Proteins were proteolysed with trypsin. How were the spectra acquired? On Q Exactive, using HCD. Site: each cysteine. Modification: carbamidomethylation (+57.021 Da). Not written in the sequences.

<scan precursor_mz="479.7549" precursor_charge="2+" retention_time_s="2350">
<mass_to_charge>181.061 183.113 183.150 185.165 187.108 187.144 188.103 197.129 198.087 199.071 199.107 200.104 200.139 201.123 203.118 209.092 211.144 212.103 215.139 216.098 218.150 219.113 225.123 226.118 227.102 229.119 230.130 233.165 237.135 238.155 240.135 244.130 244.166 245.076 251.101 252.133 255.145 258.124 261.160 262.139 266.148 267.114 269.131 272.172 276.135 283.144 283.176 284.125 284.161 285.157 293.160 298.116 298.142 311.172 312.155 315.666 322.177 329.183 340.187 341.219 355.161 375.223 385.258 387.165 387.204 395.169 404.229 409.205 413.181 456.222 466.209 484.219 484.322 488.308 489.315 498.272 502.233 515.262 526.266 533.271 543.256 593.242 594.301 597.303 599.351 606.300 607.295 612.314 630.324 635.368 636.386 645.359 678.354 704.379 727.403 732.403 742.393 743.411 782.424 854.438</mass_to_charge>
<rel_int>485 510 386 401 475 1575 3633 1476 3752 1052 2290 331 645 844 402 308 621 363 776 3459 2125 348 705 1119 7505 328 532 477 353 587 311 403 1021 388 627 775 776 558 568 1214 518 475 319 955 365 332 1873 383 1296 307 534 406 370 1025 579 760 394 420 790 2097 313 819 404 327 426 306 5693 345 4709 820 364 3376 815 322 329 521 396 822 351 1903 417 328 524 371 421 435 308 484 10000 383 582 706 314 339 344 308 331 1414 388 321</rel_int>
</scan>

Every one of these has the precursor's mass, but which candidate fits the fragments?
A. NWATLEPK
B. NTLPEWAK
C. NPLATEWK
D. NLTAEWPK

Result: B, NTLPEWAK. Matching the b and y ions to the spectrum gives 1 for A, 8 for B, 1 for C and 4 for D.

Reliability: 99%
Peak labels:
- y2, 218.15
- y3, 404.23
- y4, 533.27
- y5, 630.32
- y5 2+, 315.67
- y6, 743.41
- b2, 216.10
- b3, 329.18
- y2-H2O, 200.14
- y2-NH3, 201.12
- y3-NH3, 387.20
- y4-H2O, 515.26
- y5-H2O, 612.31
- b2-H2O, 198.09
- b2-NH3, 199.07
- b3-H2O, 311.17
- b3-NH3, 312.16
- b4-NH3, 409.21
- a2, 188.10
- int. LPE-H2O, 322.18
- int. LPE, 340.19
- int. EWA, 387.17
- int. PEW-H2O, 395.17
- int. PEW, 413.18
- int. PEWA, 484.22
- int. LPEW, 526.27